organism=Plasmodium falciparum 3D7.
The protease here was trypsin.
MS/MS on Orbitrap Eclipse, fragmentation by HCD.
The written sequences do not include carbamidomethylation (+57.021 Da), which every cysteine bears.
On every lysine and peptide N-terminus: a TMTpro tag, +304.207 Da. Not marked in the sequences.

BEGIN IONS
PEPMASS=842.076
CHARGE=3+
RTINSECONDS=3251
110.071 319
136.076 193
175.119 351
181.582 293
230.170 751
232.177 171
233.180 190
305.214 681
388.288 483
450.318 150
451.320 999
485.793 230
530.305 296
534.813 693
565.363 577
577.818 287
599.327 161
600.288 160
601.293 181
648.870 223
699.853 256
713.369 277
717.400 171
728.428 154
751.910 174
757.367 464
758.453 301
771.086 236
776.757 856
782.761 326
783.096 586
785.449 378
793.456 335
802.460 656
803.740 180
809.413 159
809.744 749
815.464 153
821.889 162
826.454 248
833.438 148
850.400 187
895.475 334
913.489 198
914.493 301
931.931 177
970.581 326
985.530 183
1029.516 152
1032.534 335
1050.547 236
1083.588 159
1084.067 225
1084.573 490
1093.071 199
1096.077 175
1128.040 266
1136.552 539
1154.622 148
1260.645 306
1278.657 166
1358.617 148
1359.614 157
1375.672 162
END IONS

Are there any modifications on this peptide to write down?
Yes, it bears phosphorylation on S8 and phosphorylation on S11.

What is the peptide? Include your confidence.
- TKDDVEHS[Phospho]INS[Phospho]NQIR, high, 98%

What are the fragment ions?
534.813 b4^2+
305.214 tag ion
175.119 y1
110.071 imm(H)
530.305 y4
713.369 y6-98
826.454 y7-98
648.870 b6^2+
751.910 b8-98^2+
717.400 b7^2+
599.327 y5-98
809.413 parent-98^3+
1359.614 y11-98 M+1
1358.617 y11-98

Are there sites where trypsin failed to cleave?
The count is 1, after K2.

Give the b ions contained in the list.
b4, b6 and b7.

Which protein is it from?
Chorein N-terminal domain-containing protein (PF3D7_0522400, C0H4F8), residues 2826 to 2840.

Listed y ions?
y1 and y4.